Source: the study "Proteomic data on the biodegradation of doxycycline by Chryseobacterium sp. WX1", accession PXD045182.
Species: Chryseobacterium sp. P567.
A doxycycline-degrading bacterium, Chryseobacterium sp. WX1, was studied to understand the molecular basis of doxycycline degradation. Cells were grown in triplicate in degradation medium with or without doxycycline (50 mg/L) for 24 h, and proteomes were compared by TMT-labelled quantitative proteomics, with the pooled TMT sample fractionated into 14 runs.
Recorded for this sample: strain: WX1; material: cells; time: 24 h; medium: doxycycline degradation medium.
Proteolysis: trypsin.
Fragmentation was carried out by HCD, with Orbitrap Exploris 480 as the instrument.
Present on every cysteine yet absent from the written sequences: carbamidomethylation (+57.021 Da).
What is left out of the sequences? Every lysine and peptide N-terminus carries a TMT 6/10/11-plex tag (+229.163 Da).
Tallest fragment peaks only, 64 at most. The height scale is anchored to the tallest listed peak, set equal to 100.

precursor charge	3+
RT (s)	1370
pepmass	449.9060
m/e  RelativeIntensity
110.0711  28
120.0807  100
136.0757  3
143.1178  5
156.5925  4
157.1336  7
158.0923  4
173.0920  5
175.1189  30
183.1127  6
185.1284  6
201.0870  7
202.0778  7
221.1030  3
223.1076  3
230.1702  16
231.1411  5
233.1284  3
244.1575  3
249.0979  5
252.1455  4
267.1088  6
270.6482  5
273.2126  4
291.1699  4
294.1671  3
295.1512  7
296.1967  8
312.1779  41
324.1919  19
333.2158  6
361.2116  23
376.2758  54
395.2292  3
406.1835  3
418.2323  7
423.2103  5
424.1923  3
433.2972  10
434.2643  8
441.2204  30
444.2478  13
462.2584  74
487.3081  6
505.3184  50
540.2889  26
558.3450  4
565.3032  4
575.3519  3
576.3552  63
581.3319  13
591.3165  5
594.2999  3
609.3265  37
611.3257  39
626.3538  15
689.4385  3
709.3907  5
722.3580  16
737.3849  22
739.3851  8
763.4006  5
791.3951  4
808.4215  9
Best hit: MTFQAVEHR
Assignment confidence: very strong, 99%
Next best: none found
PTMs: only the fixed ones | Elemental formula: C56[13C]4H95N16[15N]O16S | Precursor error: -0.5 ppm | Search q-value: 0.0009 | Peptide ends: one end was not made by the enzyme | Order not shown by the fragments: none
Assignments:
ion	m/z
immonium F	120.0807
b2	462.2584
y2	312.1779
y5	611.3257
b3	609.3265
y1	175.1189
y3	441.2204
immonium H	110.0711
y4	540.2889
b1	361.2116
b4	737.3849
y6-NH3	722.3580
tag ion	230.1702
b2-H2O	444.2478
a3	581.3319
b5	808.4215
a2	434.2643
y6	739.3851
y2-NH3	295.1512
internal EH	267.1088
a1	333.2158
b3-H2O	591.3165
y3-H2O	423.2103
internal EH-H2O	249.0979
a4	709.3907
y4 2+	270.6482
b5-NH3	791.3951
y2 2+	156.5925
y1-NH3	158.0923
y3-NH3	424.1923
y5-NH3	594.2999
y2-H2O	294.1671